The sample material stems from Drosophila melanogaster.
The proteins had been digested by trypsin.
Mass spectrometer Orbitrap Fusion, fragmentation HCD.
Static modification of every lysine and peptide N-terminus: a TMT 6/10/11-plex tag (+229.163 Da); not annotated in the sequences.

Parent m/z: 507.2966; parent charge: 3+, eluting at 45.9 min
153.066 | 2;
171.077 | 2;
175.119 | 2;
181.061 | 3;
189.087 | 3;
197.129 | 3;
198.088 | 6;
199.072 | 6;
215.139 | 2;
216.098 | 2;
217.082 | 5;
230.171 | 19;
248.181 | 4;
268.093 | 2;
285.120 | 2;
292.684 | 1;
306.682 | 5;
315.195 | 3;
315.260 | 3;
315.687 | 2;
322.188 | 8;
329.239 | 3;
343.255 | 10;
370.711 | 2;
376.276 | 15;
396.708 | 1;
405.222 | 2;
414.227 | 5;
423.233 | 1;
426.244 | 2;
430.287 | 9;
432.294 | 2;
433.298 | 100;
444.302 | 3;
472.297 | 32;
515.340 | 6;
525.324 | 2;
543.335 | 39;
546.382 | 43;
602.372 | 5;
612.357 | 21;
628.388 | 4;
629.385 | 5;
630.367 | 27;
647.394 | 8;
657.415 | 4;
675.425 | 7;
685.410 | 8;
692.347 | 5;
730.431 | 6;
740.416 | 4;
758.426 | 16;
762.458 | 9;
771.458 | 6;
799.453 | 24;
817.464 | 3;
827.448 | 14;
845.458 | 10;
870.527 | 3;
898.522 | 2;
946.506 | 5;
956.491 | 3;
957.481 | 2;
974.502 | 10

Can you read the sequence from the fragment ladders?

Charge 3+ and m/z 507.2966 put the neutral mass of the precursor at 1518.868 Da.

y series from the C-terminal end, starting value H2O + H+ (19.018):
y1 376.276: +357.258 = K(+229.16)
y2 433.298: +57.022 = G
y3 546.382: +113.084 = L/I
y4 675.425: +129.043 = E
y5 762.458: +87.033 = S
Last y -> MH+ (whole peptide): 757.42 = a gap (residues unknown)

b series, N-terminal end first, starting from the mass of a proton (1.007):
b1 343.255: +342.248 = L/I with the terminal +229.16
b2 472.297: +129.042 = E
b3 543.335: +71.038 = A
b4 630.367: +87.032 = S
b5 758.426: +128.059 = Q
b6 845.458: +87.032 = S
b7 974.502: +129.044 = E
From the end of the b ladder to the whole peptide (MH+, less water): 527.36 = a gap (residues unknown)

The peptide in the match is LEASQSELGK, at 1518.866 Da by calculation. Note that the steps do not separate L from I.

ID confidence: 0.99
Explained peaks: y2 433.298, y3 546.382, b3 543.335, b2 472.297, b4 630.367, b4-H2O 612.357, intact tag 230.171, b5 758.426, y1 376.276, b6-H2O 827.448, b7 974.502, b6 845.458, b1 343.255, y5 762.458, y4 675.425, a5 730.431, internal SQ-H2O 198.088, internal SE-H2O 199.072, a3 515.340, a4 602.372, internal SE 217.082, a7 946.506, y4-H2O 657.415, b5-H2O 740.416, a1 315.260, a2 444.302, internal SE-CO 189.087, b7-H2O 956.491, a6 817.464, b7-NH3 957.481, internal SQ 216.098, b3-H2O 525.324